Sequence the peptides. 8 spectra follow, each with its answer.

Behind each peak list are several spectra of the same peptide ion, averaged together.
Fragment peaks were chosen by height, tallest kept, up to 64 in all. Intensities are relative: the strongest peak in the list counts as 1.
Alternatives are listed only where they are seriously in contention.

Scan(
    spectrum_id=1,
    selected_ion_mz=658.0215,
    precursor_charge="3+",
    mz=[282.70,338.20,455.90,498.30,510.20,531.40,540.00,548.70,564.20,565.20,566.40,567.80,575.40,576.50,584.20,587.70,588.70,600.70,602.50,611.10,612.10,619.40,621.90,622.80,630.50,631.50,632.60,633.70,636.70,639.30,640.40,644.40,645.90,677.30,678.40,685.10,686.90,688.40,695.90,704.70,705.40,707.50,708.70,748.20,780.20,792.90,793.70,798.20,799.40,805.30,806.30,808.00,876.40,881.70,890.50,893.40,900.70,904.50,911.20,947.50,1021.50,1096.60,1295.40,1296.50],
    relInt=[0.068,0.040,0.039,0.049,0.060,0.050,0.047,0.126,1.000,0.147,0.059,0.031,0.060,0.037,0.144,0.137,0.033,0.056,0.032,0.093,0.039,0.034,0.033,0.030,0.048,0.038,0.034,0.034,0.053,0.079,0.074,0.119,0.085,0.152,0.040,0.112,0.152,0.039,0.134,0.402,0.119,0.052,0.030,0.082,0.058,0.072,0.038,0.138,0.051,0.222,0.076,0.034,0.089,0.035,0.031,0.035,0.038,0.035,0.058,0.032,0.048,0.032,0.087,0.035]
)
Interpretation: ATTNPSLILNAAQIPEYR (99%)
Residues whose order the peaks leave open: A1-N4, P5-L7, P15-E16, Y17-R18
Fragment ions:
| m/z | ion |
|---|---|
| 338.20 | y2 |
| 531.40 | y9++ |
| 548.70 | b11++ |
| 564.20 | y4 |
| 565.20 | y4 isotope |
| 584.20 | b12++ |
| 587.70 | y10++ |
| 644.40 | y11++ |
| 677.30 | y5 |
| 678.40 | y5 isotope |
| 685.10 | b7 |
| 695.90 | b14-H2O++ |
| 704.70 | b14++ |
| 792.90 | y14++ |
| 798.20 | b8 |
| 805.30 | y6 |
| 806.30 | y6 isotope |
| 876.40 | y7 |
| 893.40 | b9-H2O |
| 947.50 | y8 |
| 1096.60 | b11 |

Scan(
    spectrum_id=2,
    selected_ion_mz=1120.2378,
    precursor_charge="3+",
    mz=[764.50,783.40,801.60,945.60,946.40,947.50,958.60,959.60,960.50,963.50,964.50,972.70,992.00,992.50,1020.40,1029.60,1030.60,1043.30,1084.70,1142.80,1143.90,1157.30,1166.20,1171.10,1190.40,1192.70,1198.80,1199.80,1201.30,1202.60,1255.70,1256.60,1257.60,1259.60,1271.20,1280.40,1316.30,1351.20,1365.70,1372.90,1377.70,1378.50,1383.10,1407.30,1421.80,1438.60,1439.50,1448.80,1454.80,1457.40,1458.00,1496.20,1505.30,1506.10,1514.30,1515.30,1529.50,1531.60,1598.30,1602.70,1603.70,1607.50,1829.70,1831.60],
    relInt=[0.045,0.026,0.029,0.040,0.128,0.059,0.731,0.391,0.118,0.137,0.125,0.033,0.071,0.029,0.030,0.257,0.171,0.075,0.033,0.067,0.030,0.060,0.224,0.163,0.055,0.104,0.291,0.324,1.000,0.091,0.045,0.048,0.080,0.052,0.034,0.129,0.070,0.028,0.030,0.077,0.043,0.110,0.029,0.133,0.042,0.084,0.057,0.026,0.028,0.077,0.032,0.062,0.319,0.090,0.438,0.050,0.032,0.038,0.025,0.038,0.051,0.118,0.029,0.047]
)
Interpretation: ASQNTLNAYGPM[Oxidation]LPELLGGSADLAPSNLTIWK (90%)
Residues whose order the peaks leave open: A1-L6, N7-A8, P11-L13, P14-E15, L16-G19, S20-A21, P25-T29, I30-K32
Fragment ions:
| m/z | ion |
|---|---|
| 783.40 | b8-NH3 |
| 946.40 | b9-NH3 |
| 947.50 | b9-NH3 isotope |
| 958.60 | y8 |
| 959.60 | y8 isotope |
| 963.50 | b9 |
| 972.70 | b19++ |
| 1020.40 | b10 |
| 1029.60 | y9 |
| 1030.60 | y9 isotope |
| 1142.80 | y10 |
| 1143.90 | y10 isotope |
| 1198.80 | y23++ |
| 1201.30 | b24++ |
| 1257.60 | y11 |
| 1280.40 | y24++ |
| 1372.90 | y26++ |
| 1377.70 | b13 |
| 1454.80 | y14-H2O |
| 1457.40 | b29++ |
| 1603.70 | b15 |

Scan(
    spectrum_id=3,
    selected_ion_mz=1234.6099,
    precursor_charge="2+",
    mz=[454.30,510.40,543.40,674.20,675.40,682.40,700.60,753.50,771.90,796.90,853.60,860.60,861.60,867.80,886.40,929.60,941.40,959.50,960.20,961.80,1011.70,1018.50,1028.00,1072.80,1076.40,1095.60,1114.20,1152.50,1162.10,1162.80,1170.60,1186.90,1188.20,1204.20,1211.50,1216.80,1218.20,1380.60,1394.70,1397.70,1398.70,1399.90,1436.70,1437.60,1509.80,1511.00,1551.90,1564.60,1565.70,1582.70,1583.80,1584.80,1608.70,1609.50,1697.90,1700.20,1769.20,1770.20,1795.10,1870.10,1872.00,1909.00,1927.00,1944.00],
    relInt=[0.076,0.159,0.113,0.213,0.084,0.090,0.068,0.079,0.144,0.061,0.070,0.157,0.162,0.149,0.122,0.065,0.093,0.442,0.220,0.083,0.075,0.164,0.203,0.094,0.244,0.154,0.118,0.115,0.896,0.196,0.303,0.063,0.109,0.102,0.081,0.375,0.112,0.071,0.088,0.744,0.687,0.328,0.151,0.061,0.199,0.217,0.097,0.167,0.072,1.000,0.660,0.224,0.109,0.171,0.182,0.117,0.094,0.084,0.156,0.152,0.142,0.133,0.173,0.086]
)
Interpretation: GIEDALTADGKPLLDVWMSHGDK (99%)
Residues whose order the peaks leave open: G1-L6, G10-K11, P12-L14, S19-K23
Fragment ions:
| m/z | ion |
|---|---|
| 543.40 | y5 |
| 674.20 | y6 |
| 682.40 | b7-H2O |
| 700.60 | b7 |
| 753.50 | b8-H2O |
| 860.60 | y7 |
| 886.40 | b9 |
| 941.40 | y8-H2O |
| 959.50 | y8 |
| 1170.60 | y10-NH3 |
| 1380.60 | y12-NH3 |
| 1394.70 | b14 |
| 1397.70 | y12 |
| 1398.70 | y12 isotope |
| 1509.80 | b15 |
| 1511.00 | b15 isotope |
| 1582.70 | y14 |
| 1583.80 | y14 isotope |
| 1608.70 | b16 |
| 1697.90 | y15 |
| 1795.10 | b17 |
| 1870.10 | y17 |
| 1909.00 | b18-NH3 |

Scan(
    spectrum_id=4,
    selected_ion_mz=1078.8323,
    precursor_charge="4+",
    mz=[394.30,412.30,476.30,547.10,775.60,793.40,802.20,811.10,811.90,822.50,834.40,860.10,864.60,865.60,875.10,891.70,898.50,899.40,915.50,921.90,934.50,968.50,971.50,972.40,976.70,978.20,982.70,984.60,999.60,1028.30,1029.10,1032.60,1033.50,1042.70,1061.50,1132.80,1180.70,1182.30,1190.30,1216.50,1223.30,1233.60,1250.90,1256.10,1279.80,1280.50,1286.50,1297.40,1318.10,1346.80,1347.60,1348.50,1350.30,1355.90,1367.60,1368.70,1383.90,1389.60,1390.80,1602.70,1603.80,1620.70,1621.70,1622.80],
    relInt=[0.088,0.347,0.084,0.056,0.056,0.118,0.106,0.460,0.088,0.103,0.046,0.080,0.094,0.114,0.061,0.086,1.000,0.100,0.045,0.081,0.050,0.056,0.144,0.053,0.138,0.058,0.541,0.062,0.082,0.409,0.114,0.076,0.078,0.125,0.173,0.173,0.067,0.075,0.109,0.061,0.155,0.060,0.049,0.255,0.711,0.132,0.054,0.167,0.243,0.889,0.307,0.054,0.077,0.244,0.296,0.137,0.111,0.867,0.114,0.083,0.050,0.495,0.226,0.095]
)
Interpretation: GKQPGEVEVPVIGGHSGVTILPLLSQVPGVSFTEQEVADLTK (90%)
Residues whose order the peaks leave open: G1-V18, T19-I20, P22-L24, P28-V30, F32-T33, E34-V37
Fragment ions:
| m/z | ion |
|---|---|
| 476.30 | y4 |
| 547.10 | y5 |
| 793.40 | b24+++ |
| 811.10 | y15++ |
| 822.50 | b25+++ |
| 864.60 | b18++ |
| 898.50 | b27+++ |
| 971.50 | b20++ |
| 982.70 | b30+++ |
| 1028.30 | b21++ |
| 1032.60 | y9 |
| 1180.70 | b24-H2O++ |
| 1216.50 | b12-NH3 |
| 1256.10 | b37+++ |
| 1279.80 | b38+++ |
| 1280.50 | y11 |
| 1297.40 | b26++ |
| 1318.10 | b39+++ |
| 1346.80 | b27++ |
| 1355.90 | b40+++ |
| 1367.60 | y12 |
| 1368.70 | y12 isotope |
| 1389.60 | b41+++ |
| 1602.70 | y15-H2O |
| 1603.80 | y15-H2O isotope |
| 1620.70 | y15 |
| 1621.70 | y15 isotope |

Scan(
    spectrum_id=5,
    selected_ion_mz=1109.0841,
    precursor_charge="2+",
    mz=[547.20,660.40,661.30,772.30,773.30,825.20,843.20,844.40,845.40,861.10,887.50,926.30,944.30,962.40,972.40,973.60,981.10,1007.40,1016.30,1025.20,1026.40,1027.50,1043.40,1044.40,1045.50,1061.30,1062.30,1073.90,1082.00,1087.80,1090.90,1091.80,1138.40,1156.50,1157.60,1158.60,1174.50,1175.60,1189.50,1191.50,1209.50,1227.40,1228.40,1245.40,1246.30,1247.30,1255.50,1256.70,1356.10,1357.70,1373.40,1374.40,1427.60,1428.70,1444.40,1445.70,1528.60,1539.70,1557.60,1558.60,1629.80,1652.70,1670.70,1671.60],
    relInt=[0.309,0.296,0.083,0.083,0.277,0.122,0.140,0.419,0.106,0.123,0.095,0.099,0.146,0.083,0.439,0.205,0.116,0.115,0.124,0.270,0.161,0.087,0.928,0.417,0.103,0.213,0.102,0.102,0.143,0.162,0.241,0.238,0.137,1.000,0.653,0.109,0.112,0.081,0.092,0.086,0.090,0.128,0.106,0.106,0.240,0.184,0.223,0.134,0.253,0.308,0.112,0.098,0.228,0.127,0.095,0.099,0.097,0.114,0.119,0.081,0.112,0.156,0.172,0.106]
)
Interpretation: DAAGDGTTTATVLAQAIITEGLK (99%)
Residues whose order the peaks leave open: D1-T7, T19-K23
Fragment ions:
| m/z | ion |
|---|---|
| 547.20 | y5 |
| 773.30 | y7 |
| 843.20 | b10-H2O |
| 844.40 | y8 |
| 845.40 | y8 isotope |
| 861.10 | b10 |
| 944.30 | b11-H2O |
| 972.40 | y9 |
| 973.60 | y9 isotope |
| 1043.40 | y10 |
| 1044.40 | y10 isotope |
| 1061.30 | b12 |
| 1062.30 | b12 isotope |
| 1156.50 | y11 |
| 1157.60 | y11 isotope |
| 1174.50 | b13 |
| 1175.60 | b13 isotope |
| 1227.40 | b14-H2O |
| 1228.40 | b14-H2O isotope |
| 1245.40 | b14 |
| 1255.50 | y12 |
| 1256.70 | y12 isotope |
| 1373.40 | b15 |
| 1374.40 | b15 isotope |
| 1427.60 | y14 |
| 1428.70 | y14 isotope |
| 1444.40 | b16 |
| 1528.60 | y15 |
| 1539.70 | b17-H2O |
| 1557.60 | b17 |
| 1558.60 | b17 isotope |
| 1629.80 | y16 |
| 1652.70 | b18-H2O |
| 1670.70 | b18 |
| 1671.60 | b18 isotope |

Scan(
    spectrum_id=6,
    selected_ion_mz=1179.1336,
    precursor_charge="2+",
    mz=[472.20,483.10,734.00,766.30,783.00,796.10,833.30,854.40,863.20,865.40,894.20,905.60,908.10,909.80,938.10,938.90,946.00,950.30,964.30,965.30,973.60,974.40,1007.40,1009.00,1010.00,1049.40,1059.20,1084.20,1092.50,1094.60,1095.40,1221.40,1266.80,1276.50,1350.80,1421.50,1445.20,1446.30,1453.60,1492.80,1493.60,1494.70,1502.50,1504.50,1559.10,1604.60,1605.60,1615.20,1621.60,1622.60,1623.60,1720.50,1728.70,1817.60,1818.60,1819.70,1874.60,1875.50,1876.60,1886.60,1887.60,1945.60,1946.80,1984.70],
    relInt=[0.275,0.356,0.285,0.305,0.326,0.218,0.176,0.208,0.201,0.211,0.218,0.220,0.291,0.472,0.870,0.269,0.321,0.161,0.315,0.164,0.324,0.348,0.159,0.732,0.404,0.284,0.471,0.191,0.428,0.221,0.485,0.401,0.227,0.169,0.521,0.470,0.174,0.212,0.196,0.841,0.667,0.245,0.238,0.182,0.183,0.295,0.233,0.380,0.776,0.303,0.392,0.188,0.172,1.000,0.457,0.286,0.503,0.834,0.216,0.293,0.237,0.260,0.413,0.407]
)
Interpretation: AVAVAAGPVEAAEEKTEFDVILK (99%)
Residues whose order the peaks leave open: A1-V4, F18-D19, I21-K23
Fragment ions:
| m/z | ion |
|---|---|
| 472.20 | y4 |
| 483.10 | b6 |
| 734.00 | y6 |
| 863.20 | y7 |
| 865.40 | b10 |
| 909.80 | y16++ |
| 938.10 | y17++ |
| 964.30 | y8 |
| 965.30 | y8 isotope |
| 973.60 | y18++ |
| 1007.40 | b12 |
| 1009.00 | y19++ |
| 1049.40 | b21++ or y20-H2O++ |
| 1092.50 | y9 |
| 1221.40 | y10 |
| 1350.80 | y11 |
| 1421.50 | y12 |
| 1492.80 | y13 |
| 1604.60 | y14-NH3 |
| 1621.60 | y14 |
| 1622.60 | y14 isotope |
| 1623.60 | b17 |
| 1720.50 | y15 |
| 1817.60 | y16 |
| 1818.60 | y16 isotope |
| 1874.60 | y17 |
| 1945.60 | y18 |
| 1984.70 | b20 |

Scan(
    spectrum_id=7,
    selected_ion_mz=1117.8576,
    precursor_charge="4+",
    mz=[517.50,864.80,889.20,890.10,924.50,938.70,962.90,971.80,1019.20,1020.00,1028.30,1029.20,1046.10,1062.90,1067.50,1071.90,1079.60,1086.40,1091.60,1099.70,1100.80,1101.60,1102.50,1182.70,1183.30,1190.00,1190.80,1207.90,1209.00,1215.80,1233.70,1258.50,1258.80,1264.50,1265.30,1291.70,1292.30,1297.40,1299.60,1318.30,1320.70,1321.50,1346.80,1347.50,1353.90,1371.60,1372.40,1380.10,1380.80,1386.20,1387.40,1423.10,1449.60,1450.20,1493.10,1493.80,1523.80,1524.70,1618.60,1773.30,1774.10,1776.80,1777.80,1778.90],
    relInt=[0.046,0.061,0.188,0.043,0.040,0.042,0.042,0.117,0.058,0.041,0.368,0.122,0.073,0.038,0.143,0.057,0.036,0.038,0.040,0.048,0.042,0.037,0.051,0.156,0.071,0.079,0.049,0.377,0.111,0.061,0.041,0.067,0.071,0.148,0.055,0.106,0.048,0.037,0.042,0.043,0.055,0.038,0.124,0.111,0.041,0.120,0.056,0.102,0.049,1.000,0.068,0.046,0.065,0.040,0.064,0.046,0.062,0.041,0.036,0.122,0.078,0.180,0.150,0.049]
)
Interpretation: GKQPGEVEVPVIGGHSGVTILPLLSQVPGVSFTEQEVADLTKR (90%)
Residues whose order the peaks leave open: G1-E6, V7-V9, P10-I12, G13-H15, G17-V18, P22-L24, S25-Q26, P28-V30, S31-D39, L40-R43
Fragment ions:
| m/z | ion |
|---|---|
| 517.50 | y4 |
| 889.20 | y16++ |
| 924.50 | b9 |
| 938.70 | y17++ |
| 971.80 | b20++ |
| 1028.30 | b21++ |
| 1046.10 | y19++ |
| 1067.50 | b22-H2O++ |
| 1182.70 | y34+++ |
| 1207.90 | y22++ |
| 1233.70 | b12 |
| 1264.50 | y23++ |
| 1291.70 | y37+++ |
| 1297.40 | b26++ |
| 1320.70 | y24++ |
| 1346.80 | b27++ |
| 1371.60 | y25++ |
| 1380.10 | y40-H2O+++ or y40-NH3+++ |
| 1386.20 | y40+++ or b28-H2O++ |
| 1449.60 | y27++ |
| 1493.10 | y28++ |
| 1523.80 | y13 |
| 1524.70 | y13 isotope |
| 1618.60 | y31++ |
| 1773.30 | y34++ |
| 1776.80 | y16 |
| 1777.80 | y16 isotope |

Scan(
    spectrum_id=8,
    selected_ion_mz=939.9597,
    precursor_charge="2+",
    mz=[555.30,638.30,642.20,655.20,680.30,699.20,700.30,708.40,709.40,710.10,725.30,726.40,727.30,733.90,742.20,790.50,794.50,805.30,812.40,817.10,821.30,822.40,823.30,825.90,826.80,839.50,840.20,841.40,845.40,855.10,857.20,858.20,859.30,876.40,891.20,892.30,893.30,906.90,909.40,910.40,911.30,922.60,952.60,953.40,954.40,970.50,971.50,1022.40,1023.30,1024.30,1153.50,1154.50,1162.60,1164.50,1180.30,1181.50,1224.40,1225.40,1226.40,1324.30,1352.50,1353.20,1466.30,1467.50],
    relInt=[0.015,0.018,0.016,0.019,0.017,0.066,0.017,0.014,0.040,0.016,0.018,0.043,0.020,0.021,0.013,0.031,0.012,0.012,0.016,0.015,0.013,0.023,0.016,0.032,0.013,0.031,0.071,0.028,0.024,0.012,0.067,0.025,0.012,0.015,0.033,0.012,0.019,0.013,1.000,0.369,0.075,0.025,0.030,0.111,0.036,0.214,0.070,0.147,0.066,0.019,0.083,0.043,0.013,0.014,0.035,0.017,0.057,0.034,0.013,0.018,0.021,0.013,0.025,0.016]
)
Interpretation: DLALNQAMIPLGSC[Carbamidomethyl]TM[Oxidation]K (99%)
Residues whose order the peaks leave open: D1-L2, P10-L11, G12-K17
Fragment ions:
| m/z | ion |
|---|---|
| 699.20 | y6 |
| 700.30 | y6 isotope |
| 709.40 | b7-NH3 |
| 726.40 | b7 |
| 727.30 | b7 isotope |
| 733.90 | y13++ |
| 790.50 | y14++ |
| 825.90 | y15++ |
| 839.50 | b8-H2O |
| 840.20 | b8-NH3 |
| 857.20 | b8 |
| 858.20 | b8 isotope |
| 891.20 | y8-H2O |
| 909.40 | y8 |
| 910.40 | y8 isotope |
| 952.60 | b9-H2O |
| 953.40 | b9-NH3 |
| 954.40 | b9-NH3 isotope |
| 970.50 | b9 |
| 971.50 | b9 isotope |
| 1022.40 | y9 |
| 1023.30 | y9 isotope |
| 1153.50 | y10 |
| 1154.50 | y10 isotope |
| 1224.40 | y11 |
| 1225.40 | y11 isotope |
| 1352.50 | y12 |

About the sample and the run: Taxon: Escherichia coli. Spectra were acquired by CID fragmentation. MS2 resolution: low (0.5 m/z tolerance).